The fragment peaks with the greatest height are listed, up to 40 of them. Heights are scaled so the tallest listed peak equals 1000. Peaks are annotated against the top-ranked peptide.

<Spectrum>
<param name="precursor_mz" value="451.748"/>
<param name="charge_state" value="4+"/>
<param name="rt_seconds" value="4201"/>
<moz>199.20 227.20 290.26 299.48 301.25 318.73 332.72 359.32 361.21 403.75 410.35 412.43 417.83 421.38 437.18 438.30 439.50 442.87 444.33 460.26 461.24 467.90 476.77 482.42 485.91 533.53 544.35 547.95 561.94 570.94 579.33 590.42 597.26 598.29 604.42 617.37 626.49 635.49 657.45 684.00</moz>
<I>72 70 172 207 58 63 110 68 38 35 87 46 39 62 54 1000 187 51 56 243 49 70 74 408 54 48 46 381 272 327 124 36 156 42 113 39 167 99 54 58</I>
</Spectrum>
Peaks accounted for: 359.32 y3 +IAR, 460.26 y4 +T, 597.26 y5 +H, 299.48 y5²⁺, 485.91 y8²⁺ +EMI, 570.94 y10²⁺ +GI, 635.49 y11²⁺ +E, 684.00 y12²⁺ +P, 301.25 b1 +(tmt)-A, 438.30 b2 +H, 332.72 b4²⁺ +PE, 482.42 b7²⁺ +GIE, 547.95 b8²⁺ +M, 604.42 b9²⁺ +I, 579.33 y5-H2O, 561.94 y10-H2O²⁺, 626.49 y11-H2O²⁺, 410.35 a2, 439.50 b2+i, 461.24 y4+i, 598.29 y5+i
Best match: (tmt)-AHPEGIEMIHTIAR
Confidence: 99%
Modifications: a TMT 6/10/11-plex tag on the N-terminus; Formula: C76[13C]4H131N22[15N]O22S; Theoretical neutral mass: 1802.9664 Da; Backbone bonds with an ion: 10 of 13; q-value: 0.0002; Organism: Paratrimastix pyriformis; Observed mass: 1802.963 Da; Residues the ladder does not order: G5-I6, I12-R14

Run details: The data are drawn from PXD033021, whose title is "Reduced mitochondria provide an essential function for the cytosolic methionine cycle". Source species: Paratrimastix pyriformis. Digested with trypsin. Fragmentation: CID; instrument: Orbitrap Fusion. Expect fragment mass errors of up to 0.5 m/z.